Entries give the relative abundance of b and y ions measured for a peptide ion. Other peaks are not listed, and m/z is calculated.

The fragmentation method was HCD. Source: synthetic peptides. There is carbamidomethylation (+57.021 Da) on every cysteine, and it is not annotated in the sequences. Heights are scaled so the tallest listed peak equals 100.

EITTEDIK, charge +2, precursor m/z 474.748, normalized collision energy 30
[
[147.113,78] = y1
[243.134,77] = b2
[260.197,54] = y2
[353.685,10] = y6++
[375.224,17] = y3
[504.266,31] = y4
[605.314,44] = y5
[706.362,100] = y6
]

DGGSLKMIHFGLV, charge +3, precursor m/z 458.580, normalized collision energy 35
[
[118.086,100] = y1
[173.056,31] = b2
[230.077,15] = b3
[317.109,23] = b4
[430.193,10] = b5
[470.239,57] = b9++
[558.288,16] = b6
[572.284,26] = b11++
[689.329,39] = b7
[802.413,97] = b8
[816.444,11] = y7
[939.472,18] = b9
]

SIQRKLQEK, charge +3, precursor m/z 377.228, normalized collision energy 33
[
[147.113,49] = y1
[201.123,13] = b2
[243.145,2] = b4++
[259.153,3] = y4++
[276.155,17] = y2
[363.735,6] = b6++
[401.251,12] = y6++
[404.214,6] = y3
[427.764,1] = b7++
[465.280,100] = y7++
[485.283,6] = b4
[492.285,5] = b8++
[517.298,10] = y4
[521.822,26] = y8++
[613.378,11] = b5
[645.393,9] = y5
[726.462,3] = b6
[929.553,2] = y7
]